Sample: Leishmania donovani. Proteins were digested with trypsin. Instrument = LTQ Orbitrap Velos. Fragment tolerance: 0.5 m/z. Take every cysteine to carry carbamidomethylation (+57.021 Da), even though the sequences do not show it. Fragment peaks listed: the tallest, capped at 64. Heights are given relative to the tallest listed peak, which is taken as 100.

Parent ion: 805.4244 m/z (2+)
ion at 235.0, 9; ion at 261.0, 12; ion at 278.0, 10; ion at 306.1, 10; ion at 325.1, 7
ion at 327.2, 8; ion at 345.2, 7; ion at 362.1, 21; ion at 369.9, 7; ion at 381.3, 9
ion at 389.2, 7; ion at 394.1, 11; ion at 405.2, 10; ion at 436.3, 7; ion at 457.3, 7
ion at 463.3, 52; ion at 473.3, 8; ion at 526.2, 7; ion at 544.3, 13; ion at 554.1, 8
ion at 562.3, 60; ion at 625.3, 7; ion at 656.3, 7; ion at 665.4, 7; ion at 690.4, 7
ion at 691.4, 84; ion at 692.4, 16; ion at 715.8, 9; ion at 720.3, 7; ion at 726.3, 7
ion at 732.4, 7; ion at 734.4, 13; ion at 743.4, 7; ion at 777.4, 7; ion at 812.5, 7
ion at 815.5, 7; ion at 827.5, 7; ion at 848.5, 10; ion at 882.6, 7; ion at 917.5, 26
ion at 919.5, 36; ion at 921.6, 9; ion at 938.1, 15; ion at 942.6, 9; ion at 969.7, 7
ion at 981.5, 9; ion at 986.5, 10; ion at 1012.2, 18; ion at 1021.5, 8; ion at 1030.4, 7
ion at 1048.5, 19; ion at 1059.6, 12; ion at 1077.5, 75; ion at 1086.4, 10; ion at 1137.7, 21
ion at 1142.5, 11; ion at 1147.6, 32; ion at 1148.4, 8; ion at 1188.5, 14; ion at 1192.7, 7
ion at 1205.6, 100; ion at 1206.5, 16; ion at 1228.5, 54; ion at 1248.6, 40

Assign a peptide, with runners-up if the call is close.
AAYVQCLIEVTSQK (99%)

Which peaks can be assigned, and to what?
1205.6 y_10; 691.4 y_6; 1077.5 y_9; 562.3 y_5; 463.3 y_4; 1248.6 b_11; 919.5 b_8; 1147.6 b_10; 917.5 y_8; 362.1 y_3; 1048.5 b_9; 1206.5 y_10 isotope; 692.4 y_6 isotope; 1188.5 y_10-NH3; 734.4 y_12^2; 544.3 y_5-H2O; 1059.6 y_9-H2O; 278.0 a_3; 405.2 b_4; 306.1 b_3; 665.4 a_6; 345.2 y_3-NH3; 1030.4 b_9-H2O

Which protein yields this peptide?
Acyl CoA binding family protein (CGC21_3980, A0A504Y2P8), residues 918 to 931 (other genes whose proteins hold it: 2).

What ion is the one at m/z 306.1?
The annotation at m/z 306.1 is b_3, which stands for the first 3 residues (AAY), charge 1+.

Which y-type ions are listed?
y3, y4, y5, y6, y8, y9, y10 and y12.

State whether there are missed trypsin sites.
No.